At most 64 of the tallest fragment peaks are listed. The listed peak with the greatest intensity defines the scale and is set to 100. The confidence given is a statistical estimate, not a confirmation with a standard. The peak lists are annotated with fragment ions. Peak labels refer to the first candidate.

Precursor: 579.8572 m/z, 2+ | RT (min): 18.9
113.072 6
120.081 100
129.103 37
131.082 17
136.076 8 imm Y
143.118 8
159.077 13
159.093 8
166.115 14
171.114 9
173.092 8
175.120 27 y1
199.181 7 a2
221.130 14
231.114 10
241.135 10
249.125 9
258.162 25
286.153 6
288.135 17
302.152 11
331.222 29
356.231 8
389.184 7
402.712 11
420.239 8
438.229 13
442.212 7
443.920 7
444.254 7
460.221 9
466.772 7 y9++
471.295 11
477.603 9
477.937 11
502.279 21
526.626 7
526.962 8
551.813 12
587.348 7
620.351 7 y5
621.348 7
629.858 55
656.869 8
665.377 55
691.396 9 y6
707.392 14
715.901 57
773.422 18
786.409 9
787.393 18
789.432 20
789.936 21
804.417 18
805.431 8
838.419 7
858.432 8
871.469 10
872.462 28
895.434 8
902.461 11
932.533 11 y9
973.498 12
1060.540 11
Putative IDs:
- LLGALAKYPGR, 90%
Modifications: none; Molecular formula: C54H91N15O13; Share of listed intensity explained: 8%; Backbone bonds with an ion: 4 of 10; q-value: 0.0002; Source protein: Stage 0 sporulation protein A homolog (DEACI_1295, A0A8S0WF36); Location: 160-170; Residues whose order the peaks leave open: G3-L5, K7-G10
Likely co-fragmented peptide: VSAEGELGLER [z=2] - 773.422 is y7; 902.461 is y8; 973.498 is y9; 1060.540 is y10

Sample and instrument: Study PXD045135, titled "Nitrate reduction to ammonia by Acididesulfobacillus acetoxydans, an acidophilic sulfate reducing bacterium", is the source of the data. Biological source: Acididesulfobacillus acetoxydans. The sample: strain: DSM 29876; material: cells; medium: anoxic basal medium with glycerol and yeast extract; time: mid-exponential phase; treatment: nitrate as electron acceptor (20 mM nitrate). Proteolysis was carried out with trypsin. The spectra come from Orbitrap Exploris 480, and fragmentation was by HCD.